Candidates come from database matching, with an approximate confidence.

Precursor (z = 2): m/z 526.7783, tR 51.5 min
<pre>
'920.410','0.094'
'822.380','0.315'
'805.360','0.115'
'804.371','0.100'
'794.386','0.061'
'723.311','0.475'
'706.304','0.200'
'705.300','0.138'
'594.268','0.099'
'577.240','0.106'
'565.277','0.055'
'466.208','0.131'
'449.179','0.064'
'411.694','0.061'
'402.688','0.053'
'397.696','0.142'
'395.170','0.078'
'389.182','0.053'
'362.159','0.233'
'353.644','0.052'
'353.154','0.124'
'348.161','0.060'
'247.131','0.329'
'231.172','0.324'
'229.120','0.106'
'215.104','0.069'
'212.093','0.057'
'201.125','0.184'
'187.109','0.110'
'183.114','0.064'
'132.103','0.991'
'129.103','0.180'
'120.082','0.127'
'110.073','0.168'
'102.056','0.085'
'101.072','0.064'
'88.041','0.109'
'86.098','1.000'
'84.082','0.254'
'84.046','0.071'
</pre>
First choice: QEHAQEVVL
Confidence: 99%
Close rivals: none found
Modifications: none
Calculated mass: 1051.5298 Da
Cleavages seen: 6 of 8
Residues whose order the peaks leave open: Q1-H3
Fragment assignments:
132.10 → y1
231.17 → y2
395.17 → b3
466.21 → b4
594.27 → b5
723.31 → b6
362.16 → b6++
822.38 → b7
411.69 → b7++
449.18 → b4-NH3
577.24 → b5-NH3
705.30 → b6-H2O
353.15 → b6-H2O++
353.64 → b6-NH3++
804.37 → b7-H2O
805.36 → b7-NH3
402.69 → b7-H2O++
101.07 → a1
794.39 → a7
201.13 → EV-CO internal
229.12 → EV internal
84.05 → imm. E-H2O
86.10 → imm. L/I
102.06 → imm. E
110.07 → imm. H

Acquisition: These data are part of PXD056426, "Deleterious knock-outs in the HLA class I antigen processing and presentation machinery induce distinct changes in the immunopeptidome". Derived from Homo sapiens. There was no protease digestion in this experiment. The instrument in this experiment was Q Exactive HF; ions were fragmented by HCD.